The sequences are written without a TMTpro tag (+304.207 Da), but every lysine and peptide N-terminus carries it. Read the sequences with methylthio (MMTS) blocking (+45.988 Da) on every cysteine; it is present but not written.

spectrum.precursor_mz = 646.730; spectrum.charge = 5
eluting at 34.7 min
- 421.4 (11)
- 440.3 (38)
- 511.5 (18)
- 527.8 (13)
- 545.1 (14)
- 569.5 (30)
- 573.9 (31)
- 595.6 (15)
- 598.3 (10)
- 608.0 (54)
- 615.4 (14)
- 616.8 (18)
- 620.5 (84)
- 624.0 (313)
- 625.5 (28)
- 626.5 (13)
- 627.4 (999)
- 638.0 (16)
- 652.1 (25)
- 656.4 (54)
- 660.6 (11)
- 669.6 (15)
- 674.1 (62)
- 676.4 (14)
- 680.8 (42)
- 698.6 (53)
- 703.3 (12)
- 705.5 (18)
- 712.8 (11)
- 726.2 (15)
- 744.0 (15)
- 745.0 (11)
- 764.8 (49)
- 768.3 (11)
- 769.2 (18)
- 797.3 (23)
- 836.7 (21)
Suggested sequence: LKGNKHDDGTQS[Phospho]DSENAGAHR (prob. 0.30); or LKGNKHDDGTQSDS[Phospho]ENAGAHR (prob. 0.15); or LKGNKHDDGT[Phospho]QSDSENAGAHR (prob. 0.10)
The fragments leave the site open.
Assigned peaks (best match): y(4)+ = 440.3, y(6)+ = 625.5, y(6)+ isotope = 626.5, precursor-H3PO4^5 = 627.4, y(13)-H3PO4++ = 656.4

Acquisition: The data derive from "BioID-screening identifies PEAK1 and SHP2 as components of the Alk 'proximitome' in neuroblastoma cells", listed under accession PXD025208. Source species: Homo sapiens. Experimental condition: strain: neuroblastoma cell line expressing inducible ALK-BirA*; material: cells; extract: streptavidin pull-down of biotinylated proteins. Digested with trypsin. The spectra come from Orbitrap Fusion Lumos, and fragmentation was by CID. Fragment m/z values are accurate only to about 0.5.